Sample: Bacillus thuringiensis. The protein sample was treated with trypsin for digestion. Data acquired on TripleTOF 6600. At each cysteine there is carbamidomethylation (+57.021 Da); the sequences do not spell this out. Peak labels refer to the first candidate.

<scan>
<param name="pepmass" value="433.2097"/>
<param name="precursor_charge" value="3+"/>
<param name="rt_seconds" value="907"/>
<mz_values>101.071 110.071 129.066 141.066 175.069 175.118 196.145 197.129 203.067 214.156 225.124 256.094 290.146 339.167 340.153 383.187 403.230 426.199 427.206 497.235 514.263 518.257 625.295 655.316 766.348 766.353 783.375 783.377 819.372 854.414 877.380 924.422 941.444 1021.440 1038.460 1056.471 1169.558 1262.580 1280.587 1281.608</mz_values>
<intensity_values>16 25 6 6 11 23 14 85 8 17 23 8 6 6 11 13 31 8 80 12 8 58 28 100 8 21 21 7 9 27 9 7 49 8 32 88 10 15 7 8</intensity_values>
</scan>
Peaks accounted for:
y1: 175.12
y2: 290.15
y3: 403.23
y4: 518.26
y5: 655.32
y6: 783.38
y7: 854.41
y8: 941.44
y9: 1056.47
y10: 1169.56
y6-NH3: 766.35
y6-H2O^2: 383.19
y8-NH3: 924.42
y9-H2O: 1038.46
b2-NH3: 225.12
b3-H2O: 339.17
b3-NH3: 340.15
b4-H2O: 426.20
b5-H2O: 497.24
b6-H2O: 625.30
b8-H2O: 877.38
a1: 101.07
a2: 214.16
prec-H2O^3: 427.21
int DS: 203.07
imm. H: 110.07
Top candidate: QLDSAQHDLDR
Estimated confidence: 99%
Elemental formula: C52H84N18O21; Explained intensity: 77%; Backbone bonds with an ion: 10 of 10; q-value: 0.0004; Observed mass: 1296.607 Da